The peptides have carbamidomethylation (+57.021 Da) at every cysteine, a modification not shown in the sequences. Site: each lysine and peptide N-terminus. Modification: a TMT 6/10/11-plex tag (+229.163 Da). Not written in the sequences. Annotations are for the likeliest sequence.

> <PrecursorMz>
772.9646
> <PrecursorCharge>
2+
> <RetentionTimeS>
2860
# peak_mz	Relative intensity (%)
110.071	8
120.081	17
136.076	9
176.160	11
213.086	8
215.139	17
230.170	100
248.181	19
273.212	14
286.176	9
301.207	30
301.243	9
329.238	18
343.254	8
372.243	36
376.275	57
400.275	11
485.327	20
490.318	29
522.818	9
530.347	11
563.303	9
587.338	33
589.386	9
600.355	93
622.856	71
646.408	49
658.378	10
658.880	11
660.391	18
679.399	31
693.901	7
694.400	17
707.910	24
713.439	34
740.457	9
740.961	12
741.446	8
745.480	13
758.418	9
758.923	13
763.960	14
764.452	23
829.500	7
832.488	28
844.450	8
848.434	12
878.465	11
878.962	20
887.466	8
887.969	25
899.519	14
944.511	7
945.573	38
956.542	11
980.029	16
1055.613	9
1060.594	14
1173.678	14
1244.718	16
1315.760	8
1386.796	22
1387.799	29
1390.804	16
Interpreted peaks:
376.275  y1 +K
490.318  y2 +N
589.386  y3 +V
646.408  y4 +G
832.488  y5 +W
945.573  y6 +L
1060.594  y7 +D
1173.678  y8 +L
587.338  y8++
1244.718  y9 +A
622.856  y9++
301.207  b1 +A
372.243  b2 +A
485.327  b3 +L
600.355  b4 +D
713.439  b5 +L
899.519  b6 +W
956.542  b7 +G
1055.613  b8 +V
273.212  a1
763.960  p-H2O++
764.452  p-NH3++
230.170  tag ion
Possible sequences: {"AALDLWGVNK": "99%"}
Modifications: only the fixed ones; Elemental formula: C66[13C]8H119N15[15N]2O18; Calculated monoisotopic mass: 1543.9128 Da; Precursor mass error: +1.2 ppm; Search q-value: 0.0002; From protein: PAS domain-containing protein (DQK91_01835, A0A6P1ZLK2); Position in protein: 37-46; Protein's organism: Oceanidesulfovibrio marinus; Measured neutral mass: 1543.915 Da

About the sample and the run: Sample source (organism): Oceanidesulfovibrio marinus. Recorded for this sample: run type: fraction series; strain: CS1; material: cells. Proteins were proteolysed with trypsin. Tandem mass spectra were obtained on Q Exactive Plus by means of HCD fragmentation.